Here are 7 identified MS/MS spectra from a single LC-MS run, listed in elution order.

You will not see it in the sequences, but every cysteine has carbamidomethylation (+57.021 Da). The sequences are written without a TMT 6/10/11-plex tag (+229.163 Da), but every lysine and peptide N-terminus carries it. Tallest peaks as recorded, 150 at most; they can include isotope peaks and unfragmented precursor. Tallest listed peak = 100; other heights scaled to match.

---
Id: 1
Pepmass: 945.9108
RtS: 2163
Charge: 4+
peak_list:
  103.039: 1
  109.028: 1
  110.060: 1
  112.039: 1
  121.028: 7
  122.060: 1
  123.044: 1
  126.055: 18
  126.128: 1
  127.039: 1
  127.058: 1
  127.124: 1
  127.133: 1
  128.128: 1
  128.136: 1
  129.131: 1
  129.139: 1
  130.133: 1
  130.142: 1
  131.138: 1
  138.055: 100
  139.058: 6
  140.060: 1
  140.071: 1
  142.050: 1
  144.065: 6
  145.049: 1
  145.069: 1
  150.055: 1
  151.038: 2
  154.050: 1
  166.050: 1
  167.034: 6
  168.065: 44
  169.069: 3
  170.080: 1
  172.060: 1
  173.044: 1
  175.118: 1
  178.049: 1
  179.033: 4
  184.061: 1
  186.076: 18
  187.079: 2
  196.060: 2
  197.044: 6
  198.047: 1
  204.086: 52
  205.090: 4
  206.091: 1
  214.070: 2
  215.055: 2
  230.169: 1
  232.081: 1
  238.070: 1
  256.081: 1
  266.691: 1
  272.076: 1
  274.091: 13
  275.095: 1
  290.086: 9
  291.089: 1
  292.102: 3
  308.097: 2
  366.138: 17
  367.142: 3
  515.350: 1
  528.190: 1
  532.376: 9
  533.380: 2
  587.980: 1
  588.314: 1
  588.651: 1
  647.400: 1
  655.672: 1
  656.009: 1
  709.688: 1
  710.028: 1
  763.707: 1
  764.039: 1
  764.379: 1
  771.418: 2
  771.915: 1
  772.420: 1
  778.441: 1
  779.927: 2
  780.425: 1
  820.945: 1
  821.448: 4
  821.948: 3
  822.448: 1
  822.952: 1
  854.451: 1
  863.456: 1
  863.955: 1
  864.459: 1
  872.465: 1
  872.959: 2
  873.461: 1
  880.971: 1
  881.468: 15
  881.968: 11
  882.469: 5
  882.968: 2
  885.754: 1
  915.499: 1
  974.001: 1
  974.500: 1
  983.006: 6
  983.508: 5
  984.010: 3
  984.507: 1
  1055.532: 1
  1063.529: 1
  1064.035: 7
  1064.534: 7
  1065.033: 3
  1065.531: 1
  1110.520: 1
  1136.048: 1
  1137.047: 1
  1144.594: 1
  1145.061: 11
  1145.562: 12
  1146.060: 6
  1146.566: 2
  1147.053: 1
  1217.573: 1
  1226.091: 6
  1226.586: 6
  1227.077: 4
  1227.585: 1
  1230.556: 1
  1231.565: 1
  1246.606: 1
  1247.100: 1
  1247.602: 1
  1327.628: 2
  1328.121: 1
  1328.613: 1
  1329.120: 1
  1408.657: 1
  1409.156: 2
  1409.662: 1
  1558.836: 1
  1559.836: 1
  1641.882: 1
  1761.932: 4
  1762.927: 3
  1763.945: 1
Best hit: N(+2220.77)ATQHMDKR picked at isotope +1
Probability: 0.90
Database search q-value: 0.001
Organism: Bos taurus
Observed mass: 3779.614 Da (M+1 peak)
Peak labels: 126.128 tag reporter, 127.124 tag reporter, 127.133 tag reporter, 128.128 tag reporter, 128.136 tag reporter, 129.131 tag reporter, 129.139 tag reporter, 130.133 tag reporter, 130.142 tag reporter, 131.138 tag reporter, 138.055 HexNAc fragment, 139.058 HexNAc fragment M+1, 140.060 HexNAc fragment M+2, 144.065 HexNAc fragment, 145.069 HexNAc fragment M+1, 168.065 HexNAc-2H2O, 169.069 HexNAc-2H2O M+1, 175.118 y1, 186.076 HexNAc-H2O, 187.079 HexNAc-H2O M+1, 204.086 HexNAc, 205.090 HexNAc M+1, 206.091 HexNAc M+2, 230.169 intact tag, 274.091 NeuAc-H2O, 275.095 NeuAc-H2O M+1, 290.086 NeuGc-H2O, 291.089 NeuGc-H2O M+1, 292.102 NeuAc, 308.097 NeuGc, 366.138 HexHexNAc, 367.142 HexHexNAc M+1, 532.376 y2, 533.380 y2 M+1, 779.927 Y0^2+, 780.425 Y0^2+ M+1, 881.468 Y1^2+, 881.968 Y1^2+ M+1, 882.469 Y1^2+ M+2, 882.968 Y1^2+ M+3, 983.006 Y2^2+, 983.508 Y2^2+ M+1, 984.010 Y2^2+ M+2, 984.507 Y2^2+ M+3, 1064.035 Y3^2+, 1064.534 Y3^2+ M+1, 1065.033 Y3^2+ M+2, 1065.531 Y3^2+ M+3, 1145.061 Y4^2+, 1145.562 Y4^2+ M+1, 1146.060 Y4^2+ M+2, 1146.566 Y4^2+ M+3, 1226.091 Y5^2+, 1226.586 Y5^2+ M+1, 1227.077 Y5^2+ M+2, 1227.585 Y5^2+ M+3, 1761.932 Y1, 1762.927 Y1 M+1, 1763.945 Y1 M+2

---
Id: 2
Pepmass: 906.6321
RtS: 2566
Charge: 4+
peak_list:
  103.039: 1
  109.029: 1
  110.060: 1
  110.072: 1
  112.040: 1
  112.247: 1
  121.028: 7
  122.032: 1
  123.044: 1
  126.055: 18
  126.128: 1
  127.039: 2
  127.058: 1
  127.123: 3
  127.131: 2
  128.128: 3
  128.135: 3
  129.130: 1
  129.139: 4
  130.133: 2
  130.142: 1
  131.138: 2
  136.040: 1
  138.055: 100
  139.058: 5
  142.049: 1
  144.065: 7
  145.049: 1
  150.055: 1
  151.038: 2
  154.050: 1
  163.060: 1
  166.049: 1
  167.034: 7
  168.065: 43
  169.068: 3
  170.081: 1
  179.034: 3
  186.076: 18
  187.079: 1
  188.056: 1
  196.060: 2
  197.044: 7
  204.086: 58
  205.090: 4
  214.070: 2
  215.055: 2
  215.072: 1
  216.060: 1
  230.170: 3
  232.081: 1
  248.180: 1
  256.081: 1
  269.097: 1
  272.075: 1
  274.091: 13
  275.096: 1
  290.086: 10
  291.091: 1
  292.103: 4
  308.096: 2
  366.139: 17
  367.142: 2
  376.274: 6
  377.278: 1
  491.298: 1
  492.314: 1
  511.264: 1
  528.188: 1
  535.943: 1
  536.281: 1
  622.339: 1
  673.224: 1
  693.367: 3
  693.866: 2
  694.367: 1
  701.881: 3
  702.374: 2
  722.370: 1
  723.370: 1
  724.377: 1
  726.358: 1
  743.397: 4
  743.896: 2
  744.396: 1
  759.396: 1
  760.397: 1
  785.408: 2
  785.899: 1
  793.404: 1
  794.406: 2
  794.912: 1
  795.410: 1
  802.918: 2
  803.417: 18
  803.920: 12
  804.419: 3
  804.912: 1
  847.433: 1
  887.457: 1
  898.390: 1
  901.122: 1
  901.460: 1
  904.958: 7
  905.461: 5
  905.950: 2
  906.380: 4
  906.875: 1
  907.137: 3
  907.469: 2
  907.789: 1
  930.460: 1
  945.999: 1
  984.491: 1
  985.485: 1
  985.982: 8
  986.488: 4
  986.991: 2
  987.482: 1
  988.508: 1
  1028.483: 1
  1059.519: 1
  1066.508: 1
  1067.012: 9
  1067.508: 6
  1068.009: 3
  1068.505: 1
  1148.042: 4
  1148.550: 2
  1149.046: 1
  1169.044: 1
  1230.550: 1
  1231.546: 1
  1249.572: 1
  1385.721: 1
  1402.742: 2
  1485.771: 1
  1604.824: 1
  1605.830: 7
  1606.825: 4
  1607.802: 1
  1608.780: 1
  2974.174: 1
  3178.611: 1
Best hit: N(+2220.77)ATQHMDK
Probability: 0.90
Error: -3.3 ppm
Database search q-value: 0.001
Organism: Bos taurus
Observed mass: 3622.499 Da
Peak labels: 110.072 immonium H, 126.128 tag reporter, 127.123 tag reporter, 127.131 tag reporter, 128.128 tag reporter, 128.135 tag reporter, 129.130 tag reporter, 129.139 tag reporter, 130.133 tag reporter, 130.142 tag reporter, 131.138 tag reporter, 138.055 HexNAc fragment, 139.058 HexNAc fragment M+1, 144.065 HexNAc fragment, 168.065 HexNAc-2H2O, 169.068 HexNAc-2H2O M+1, 186.076 HexNAc-H2O, 187.079 HexNAc-H2O M+1, 204.086 HexNAc, 205.090 HexNAc M+1, 230.170 intact tag, 274.091 NeuAc-H2O, 275.096 NeuAc-H2O M+1, 290.086 NeuGc-H2O, 291.091 NeuGc-H2O M+1, 292.103 NeuAc, 308.096 NeuGc, 366.139 HexHexNAc, 367.142 HexHexNAc M+1, 376.274 y1, 377.278 y1 M+1, 491.298 y2, 701.881 Y0^2+, 759.396 y4, 760.397 y4 M+1, 803.417 Y1^2+, 803.920 Y1^2+ M+1, 804.419 Y1^2+ M+2, 904.958 Y2^2+, 905.461 Y2^2+ M+1, 985.982 Y3^2+, 986.488 Y3^2+ M+1, 986.991 Y3^2+ M+2, 1067.012 Y4^2+, 1067.508 Y4^2+ M+1, 1068.009 Y4^2+ M+2, 1068.505 Y4^2+ M+3, 1148.042 Y5^2+, 1148.550 Y5^2+ M+1, 1149.046 Y5^2+ M+2, 1402.742 Y0, 1605.830 Y1, 1606.825 Y1 M+1

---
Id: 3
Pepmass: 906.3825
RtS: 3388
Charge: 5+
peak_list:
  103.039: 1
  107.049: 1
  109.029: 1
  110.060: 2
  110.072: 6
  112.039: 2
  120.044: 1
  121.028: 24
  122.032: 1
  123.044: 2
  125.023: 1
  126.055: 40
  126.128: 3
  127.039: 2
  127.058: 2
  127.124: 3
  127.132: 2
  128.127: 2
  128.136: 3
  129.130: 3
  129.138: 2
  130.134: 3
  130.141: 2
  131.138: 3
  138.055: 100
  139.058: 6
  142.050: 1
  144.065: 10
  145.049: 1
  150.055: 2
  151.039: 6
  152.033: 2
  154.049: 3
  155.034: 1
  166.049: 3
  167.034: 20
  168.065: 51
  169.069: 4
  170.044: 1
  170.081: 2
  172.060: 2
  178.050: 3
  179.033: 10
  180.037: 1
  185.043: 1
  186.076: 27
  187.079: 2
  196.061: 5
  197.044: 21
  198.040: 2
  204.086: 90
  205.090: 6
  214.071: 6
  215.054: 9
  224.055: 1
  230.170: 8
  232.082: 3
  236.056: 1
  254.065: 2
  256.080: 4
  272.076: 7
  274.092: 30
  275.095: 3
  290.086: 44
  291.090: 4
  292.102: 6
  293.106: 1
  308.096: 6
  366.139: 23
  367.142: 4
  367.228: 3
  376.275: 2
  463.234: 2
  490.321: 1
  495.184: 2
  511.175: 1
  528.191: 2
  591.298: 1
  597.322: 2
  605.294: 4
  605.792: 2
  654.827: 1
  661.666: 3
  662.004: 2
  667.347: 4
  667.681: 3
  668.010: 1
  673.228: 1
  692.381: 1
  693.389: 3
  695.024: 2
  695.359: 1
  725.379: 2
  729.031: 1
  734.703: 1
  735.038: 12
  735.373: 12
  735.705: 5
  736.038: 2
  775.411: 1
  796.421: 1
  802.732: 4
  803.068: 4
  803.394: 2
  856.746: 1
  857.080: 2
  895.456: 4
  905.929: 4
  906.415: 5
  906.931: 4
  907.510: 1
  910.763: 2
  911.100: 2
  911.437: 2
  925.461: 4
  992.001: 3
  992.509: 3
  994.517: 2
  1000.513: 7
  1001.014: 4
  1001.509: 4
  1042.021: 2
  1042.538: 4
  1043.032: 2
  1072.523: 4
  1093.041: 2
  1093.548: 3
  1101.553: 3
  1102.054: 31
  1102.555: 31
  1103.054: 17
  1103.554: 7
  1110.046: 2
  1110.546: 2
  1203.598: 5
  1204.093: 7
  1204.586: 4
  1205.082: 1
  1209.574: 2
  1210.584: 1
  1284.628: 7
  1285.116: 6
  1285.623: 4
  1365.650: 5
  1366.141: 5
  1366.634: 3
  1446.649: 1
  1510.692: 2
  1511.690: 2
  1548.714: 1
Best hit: HTEQAEFHVSDN(+2527.86)K
Probability: 0.90
Error: +0.4 ppm
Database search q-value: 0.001
Observed mass: 4526.876 Da
Peak labels: 110.072 immonium H, 126.128 tag reporter, 127.124 tag reporter, 127.132 tag reporter, 128.127 tag reporter, 128.136 tag reporter, 129.130 tag reporter, 129.138 tag reporter, 130.134 tag reporter, 130.141 tag reporter, 131.138 tag reporter, 138.055 HexNAc fragment, 139.058 HexNAc fragment M+1, 144.065 HexNAc fragment, 168.065 HexNAc-2H2O, 169.069 HexNAc-2H2O M+1, 186.076 HexNAc-H2O, 187.079 HexNAc-H2O M+1, 204.086 HexNAc, 205.090 HexNAc M+1, 230.170 intact tag, 274.092 NeuAc-H2O, 275.095 NeuAc-H2O M+1, 290.086 NeuGc-H2O, 291.090 NeuGc-H2O M+1, 292.102 NeuAc, 293.106 NeuAc M+1, 308.096 NeuGc, 366.139 HexHexNAc, 367.142 HexHexNAc M+1, 367.228 b1, 376.275 y1, 463.234 b6^2+, 490.321 y2, 528.191 Hex2HexNAc, 597.322 b3, 605.294 b8^2+, 605.792 b8^2+ M+1, 654.827 b9^2+, 667.347 Y0^3+, 667.681 Y0^3+ M+1, 668.010 Y0^3+ M+2, 692.381 y4, 725.379 b4, 735.038 Y1^3+, 735.373 Y1^3+ M+1, 735.705 Y1^3+ M+2, 736.038 Y1^3+ M+3, 796.421 b5, 802.732 Y2^3+, 803.068 Y2^3+ M+1, 856.746 Y3^3+, 857.080 Y3^3+ M+1, 910.763 Y4^3+, 911.100 Y4^3+ M+1, 911.437 Y4^3+ M+2, 925.461 b6, 1000.513 Y0^2+, 1001.014 Y0^2+ M+1, 1001.509 Y0^2+ M+2, 1072.523 b7, 1102.054 Y1^2+, 1102.555 Y1^2+ M+1, 1103.054 Y1^2+ M+2, 1103.554 Y1^2+ M+3, 1203.598 Y2^2+, 1204.093 Y2^2+ M+1, 1204.586 Y2^2+ M+2, 1205.082 Y2^2+ M+3, 1209.574 b8, 1210.584 b8 M+1, 1284.628 Y3^2+, 1365.650 Y4^2+, 1366.141 Y4^2+ M+1, 1366.634 Y4^2+ M+2, 1446.649 Y5^2+, 1510.692 b11, 1511.690 b11 M+1

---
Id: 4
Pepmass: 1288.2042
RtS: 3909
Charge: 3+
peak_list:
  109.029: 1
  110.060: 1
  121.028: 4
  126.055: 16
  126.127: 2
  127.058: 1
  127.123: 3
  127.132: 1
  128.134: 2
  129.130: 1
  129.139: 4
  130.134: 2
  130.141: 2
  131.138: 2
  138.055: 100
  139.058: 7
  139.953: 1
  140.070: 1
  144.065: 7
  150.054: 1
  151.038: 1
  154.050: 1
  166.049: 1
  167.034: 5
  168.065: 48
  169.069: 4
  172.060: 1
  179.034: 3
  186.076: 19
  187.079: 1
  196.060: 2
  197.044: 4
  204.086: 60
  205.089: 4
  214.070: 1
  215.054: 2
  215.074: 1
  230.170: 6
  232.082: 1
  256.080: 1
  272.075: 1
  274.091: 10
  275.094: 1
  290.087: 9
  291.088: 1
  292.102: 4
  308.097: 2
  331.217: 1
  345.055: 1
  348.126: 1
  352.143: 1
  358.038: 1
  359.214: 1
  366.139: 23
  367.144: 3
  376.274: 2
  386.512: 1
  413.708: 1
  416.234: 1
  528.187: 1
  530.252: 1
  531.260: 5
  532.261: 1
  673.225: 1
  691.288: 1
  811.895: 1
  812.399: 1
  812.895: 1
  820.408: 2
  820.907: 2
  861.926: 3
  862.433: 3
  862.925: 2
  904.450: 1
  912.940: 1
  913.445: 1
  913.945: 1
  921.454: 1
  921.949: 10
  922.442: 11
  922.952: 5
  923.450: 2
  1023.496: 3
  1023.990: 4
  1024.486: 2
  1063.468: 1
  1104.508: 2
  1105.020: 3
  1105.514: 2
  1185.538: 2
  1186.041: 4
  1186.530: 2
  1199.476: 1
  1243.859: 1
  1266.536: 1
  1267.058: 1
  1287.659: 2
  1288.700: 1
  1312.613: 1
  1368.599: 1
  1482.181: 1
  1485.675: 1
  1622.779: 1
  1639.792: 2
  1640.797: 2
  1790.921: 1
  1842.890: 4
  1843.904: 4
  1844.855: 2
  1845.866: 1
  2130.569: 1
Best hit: EGDCPFQSN(+2220.77)K picked at isotope +2
Probability: 0.90
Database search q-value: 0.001
Observed mass: 3861.591 Da (M+2 peak)
Peak labels: 126.127 tag reporter, 127.123 tag reporter, 127.132 tag reporter, 128.134 tag reporter, 129.130 tag reporter, 129.139 tag reporter, 130.134 tag reporter, 130.141 tag reporter, 131.138 tag reporter, 138.055 HexNAc fragment, 139.058 HexNAc fragment M+1, 144.065 HexNAc fragment, 168.065 HexNAc-2H2O, 169.069 HexNAc-2H2O M+1, 186.076 HexNAc-H2O, 187.079 HexNAc-H2O M+1, 204.086 HexNAc, 205.089 HexNAc M+1, 230.170 intact tag, 274.091 NeuAc-H2O, 275.094 NeuAc-H2O M+1, 290.087 NeuGc-H2O, 291.088 NeuGc-H2O M+1, 292.102 NeuAc, 308.097 NeuGc, 366.139 HexHexNAc, 367.144 HexHexNAc M+1, 376.274 y1, 531.260 b3, 532.261 b3 M+1, 691.288 b4, 820.408 Y0^2+, 820.907 Y0^2+ M+1, 921.949 Y1^2+, 1023.496 Y2^2+, 1023.990 Y2^2+ M+1, 1024.486 Y2^2+ M+2, 1104.508 Y3^2+, 1185.538 Y4^2+, 1186.041 Y4^2+ M+1, 1639.792 Y0, 1640.797 Y0 M+1, 1842.890 Y1, 1843.904 Y1 M+1

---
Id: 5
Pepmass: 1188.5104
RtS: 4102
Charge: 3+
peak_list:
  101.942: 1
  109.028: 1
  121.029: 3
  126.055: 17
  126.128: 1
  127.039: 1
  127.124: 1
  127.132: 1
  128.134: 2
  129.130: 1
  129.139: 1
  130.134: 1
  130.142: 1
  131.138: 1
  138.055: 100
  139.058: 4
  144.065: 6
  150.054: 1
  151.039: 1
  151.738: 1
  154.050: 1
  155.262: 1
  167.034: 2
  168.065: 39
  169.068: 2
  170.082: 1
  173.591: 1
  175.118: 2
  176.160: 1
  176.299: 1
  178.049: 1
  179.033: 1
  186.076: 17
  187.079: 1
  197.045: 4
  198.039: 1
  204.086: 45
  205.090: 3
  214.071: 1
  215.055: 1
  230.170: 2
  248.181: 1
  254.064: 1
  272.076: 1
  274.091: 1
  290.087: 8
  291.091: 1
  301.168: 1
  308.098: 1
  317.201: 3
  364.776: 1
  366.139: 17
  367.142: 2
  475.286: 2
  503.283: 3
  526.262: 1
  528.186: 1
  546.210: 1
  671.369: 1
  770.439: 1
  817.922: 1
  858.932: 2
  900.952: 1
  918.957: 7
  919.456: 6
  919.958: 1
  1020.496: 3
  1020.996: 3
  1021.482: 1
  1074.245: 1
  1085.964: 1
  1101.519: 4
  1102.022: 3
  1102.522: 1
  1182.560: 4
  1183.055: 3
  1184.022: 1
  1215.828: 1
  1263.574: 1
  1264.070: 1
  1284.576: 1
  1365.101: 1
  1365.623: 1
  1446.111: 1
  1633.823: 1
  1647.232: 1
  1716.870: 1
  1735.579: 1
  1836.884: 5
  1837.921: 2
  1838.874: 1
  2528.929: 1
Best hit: SWPAVGN(+1929.67)CSSAIR
Probability: 0.90
Error: +3.6 ppm
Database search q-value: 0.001
Organism: Bos taurus
Observed mass: 3562.509 Da
Peak labels: 126.128 tag reporter, 127.124 tag reporter, 127.132 tag reporter, 128.134 tag reporter, 129.130 tag reporter, 129.139 tag reporter, 130.134 tag reporter, 130.142 tag reporter, 131.138 tag reporter, 138.055 HexNAc fragment, 139.058 HexNAc fragment M+1, 144.065 HexNAc fragment, 168.065 HexNAc-2H2O, 169.068 HexNAc-2H2O M+1, 175.118 y1, 186.076 HexNAc-H2O, 187.079 HexNAc-H2O M+1, 204.086 HexNAc, 205.090 HexNAc M+1, 230.170 intact tag, 290.087 NeuGc-H2O, 291.091 NeuGc-H2O M+1, 308.098 NeuGc, 317.201 b1, 366.139 HexHexNAc, 367.142 HexHexNAc M+1, 475.286 a2, 503.283 b2, 671.369 b4, 918.957 Y1^2+, 919.456 Y1^2+ M+1, 919.958 Y1^2+ M+2, 1020.496 Y2^2+, 1020.996 Y2^2+ M+1

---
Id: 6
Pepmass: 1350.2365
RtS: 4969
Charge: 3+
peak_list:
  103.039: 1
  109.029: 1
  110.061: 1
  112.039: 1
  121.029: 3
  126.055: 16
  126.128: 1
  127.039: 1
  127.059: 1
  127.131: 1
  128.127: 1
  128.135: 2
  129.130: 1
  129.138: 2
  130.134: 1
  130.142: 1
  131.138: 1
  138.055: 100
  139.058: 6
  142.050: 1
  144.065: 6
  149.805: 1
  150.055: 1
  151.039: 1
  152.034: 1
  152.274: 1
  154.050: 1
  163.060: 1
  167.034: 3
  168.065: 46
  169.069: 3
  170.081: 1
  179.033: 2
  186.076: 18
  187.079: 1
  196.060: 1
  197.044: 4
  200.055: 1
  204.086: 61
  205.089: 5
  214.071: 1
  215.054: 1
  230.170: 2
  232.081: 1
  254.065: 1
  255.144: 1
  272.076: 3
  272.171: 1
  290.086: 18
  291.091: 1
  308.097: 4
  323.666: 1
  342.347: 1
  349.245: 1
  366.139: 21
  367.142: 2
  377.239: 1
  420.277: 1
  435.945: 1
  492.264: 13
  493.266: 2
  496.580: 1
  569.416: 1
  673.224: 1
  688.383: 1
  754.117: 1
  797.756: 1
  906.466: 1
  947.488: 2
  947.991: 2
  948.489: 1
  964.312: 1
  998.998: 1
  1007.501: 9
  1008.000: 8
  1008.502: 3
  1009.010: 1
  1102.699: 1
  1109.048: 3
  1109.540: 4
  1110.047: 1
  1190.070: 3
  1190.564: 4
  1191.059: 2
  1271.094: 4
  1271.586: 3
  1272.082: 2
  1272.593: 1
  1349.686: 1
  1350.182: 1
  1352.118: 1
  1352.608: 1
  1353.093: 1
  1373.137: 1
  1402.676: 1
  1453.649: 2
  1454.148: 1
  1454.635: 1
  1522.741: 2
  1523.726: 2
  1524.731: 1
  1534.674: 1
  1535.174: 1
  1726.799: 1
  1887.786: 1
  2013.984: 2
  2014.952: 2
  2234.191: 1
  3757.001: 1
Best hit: FDPVTGEVN(+2236.76)STYPR picked at isotope +1
Probability: 0.90
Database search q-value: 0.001
Organism: Bos taurus
Observed mass: 4047.688 Da (M+1 peak)
Peak labels: 126.128 tag reporter, 127.131 tag reporter, 128.127 tag reporter, 128.135 tag reporter, 129.130 tag reporter, 129.138 tag reporter, 130.134 tag reporter, 130.142 tag reporter, 131.138 tag reporter, 138.055 HexNAc fragment, 139.058 HexNAc fragment M+1, 144.065 HexNAc fragment, 168.065 HexNAc-2H2O, 169.069 HexNAc-2H2O M+1, 186.076 HexNAc-H2O, 187.079 HexNAc-H2O M+1, 204.086 HexNAc, 205.089 HexNAc M+1, 230.170 intact tag, 272.171 y2, 290.086 NeuGc-H2O, 291.091 NeuGc-H2O M+1, 308.097 NeuGc, 366.139 HexHexNAc, 367.142 HexHexNAc M+1, 377.239 b1, 492.264 b2, 493.266 b2 M+1, 1007.501 Y1^2+, 1008.000 Y1^2+ M+1, 1008.502 Y1^2+ M+2, 1009.010 Y1^2+ M+3, 1109.048 Y2^2+, 1109.540 Y2^2+ M+1, 1110.047 Y2^2+ M+2, 1190.070 Y3^2+, 1190.564 Y3^2+ M+1, 1191.059 Y3^2+ M+2, 1271.094 Y4^2+, 1271.586 Y4^2+ M+1, 1272.082 Y4^2+ M+2, 1272.593 Y4^2+ M+3, 1522.741 b12-NH3, 2013.984 Y1

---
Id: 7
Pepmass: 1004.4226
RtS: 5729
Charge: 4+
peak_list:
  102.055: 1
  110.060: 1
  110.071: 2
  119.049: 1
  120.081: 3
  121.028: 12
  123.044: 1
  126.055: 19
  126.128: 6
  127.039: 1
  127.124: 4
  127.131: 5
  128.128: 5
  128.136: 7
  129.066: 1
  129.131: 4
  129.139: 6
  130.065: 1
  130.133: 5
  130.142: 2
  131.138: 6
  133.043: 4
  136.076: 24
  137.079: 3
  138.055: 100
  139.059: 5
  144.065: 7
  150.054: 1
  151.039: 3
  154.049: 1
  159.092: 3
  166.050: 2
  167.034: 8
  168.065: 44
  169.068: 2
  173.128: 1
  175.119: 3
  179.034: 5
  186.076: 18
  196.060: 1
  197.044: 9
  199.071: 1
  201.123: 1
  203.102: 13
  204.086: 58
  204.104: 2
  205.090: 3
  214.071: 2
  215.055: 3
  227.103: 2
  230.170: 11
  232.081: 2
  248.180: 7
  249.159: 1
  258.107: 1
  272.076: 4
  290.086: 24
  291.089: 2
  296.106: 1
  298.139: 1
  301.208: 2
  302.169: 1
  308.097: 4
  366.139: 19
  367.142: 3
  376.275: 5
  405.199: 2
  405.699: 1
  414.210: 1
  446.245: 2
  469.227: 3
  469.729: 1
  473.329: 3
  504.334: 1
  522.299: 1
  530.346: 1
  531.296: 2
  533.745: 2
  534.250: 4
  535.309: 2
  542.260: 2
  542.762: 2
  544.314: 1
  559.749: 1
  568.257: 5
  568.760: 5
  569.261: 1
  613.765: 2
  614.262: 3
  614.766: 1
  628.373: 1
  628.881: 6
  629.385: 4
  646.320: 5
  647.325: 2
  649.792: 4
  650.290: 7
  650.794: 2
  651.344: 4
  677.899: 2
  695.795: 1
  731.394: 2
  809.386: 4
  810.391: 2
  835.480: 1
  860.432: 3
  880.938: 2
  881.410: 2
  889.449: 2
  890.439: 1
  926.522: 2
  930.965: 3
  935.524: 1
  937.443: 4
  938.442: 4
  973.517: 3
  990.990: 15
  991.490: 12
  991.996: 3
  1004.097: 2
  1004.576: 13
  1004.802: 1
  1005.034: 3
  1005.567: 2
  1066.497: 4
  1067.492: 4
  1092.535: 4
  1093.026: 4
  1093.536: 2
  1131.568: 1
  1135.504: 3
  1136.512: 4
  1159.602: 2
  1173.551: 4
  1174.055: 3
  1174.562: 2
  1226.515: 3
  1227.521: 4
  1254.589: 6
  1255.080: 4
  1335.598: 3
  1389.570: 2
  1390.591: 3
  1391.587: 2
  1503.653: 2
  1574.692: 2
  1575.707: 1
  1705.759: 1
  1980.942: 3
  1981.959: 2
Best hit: AAYYN(+2236.76)LSDEISFR
Probability: 0.90
Error: +2.6 ppm
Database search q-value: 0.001
Observed mass: 4013.661 Da
Peak labels: 102.055 immonium E, 120.081 immonium F, 126.128 tag reporter, 127.124 tag reporter, 127.131 tag reporter, 128.128 tag reporter, 128.136 tag reporter, 129.131 tag reporter, 129.139 tag reporter, 130.133 tag reporter, 130.142 tag reporter, 131.138 tag reporter, 136.076 immonium Y, 137.079 immonium Y M+1, 138.055 HexNAc fragment, 139.059 HexNAc fragment M+1, 144.065 HexNAc fragment, 168.065 HexNAc-2H2O, 169.068 HexNAc-2H2O M+1, 173.128 int LS-CO, 175.119 y1, 186.076 HexNAc-H2O, 201.123 int LS, 204.086 HexNAc, 205.090 HexNAc M+1, 230.170 intact tag, 290.086 NeuGc-H2O, 291.089 NeuGc-H2O M+1, 301.208 b1, 308.097 NeuGc, 366.139 HexHexNAc, 367.142 HexHexNAc M+1, 522.299 y4, 535.309 b3, 651.344 y5, 889.449 Y0^2+, 990.990 Y1^2+, 991.490 Y1^2+ M+1, 991.996 Y1^2+ M+2, 1092.535 Y2^2+, 1173.551 Y3^2+, 1174.055 Y3^2+ M+1, 1174.562 Y3^2+ M+2, 1254.589 Y4^2+, 1255.080 Y4^2+ M+1, 1335.598 Y5^2+, 1980.942 Y1, 1981.959 Y1 M+1

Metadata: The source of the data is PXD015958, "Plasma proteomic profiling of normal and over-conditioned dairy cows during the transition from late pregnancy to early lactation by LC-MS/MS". Biological source: Bos taurus. Protease used: trypsin. The experiment used Q Exactive Plus as its mass spectrometer.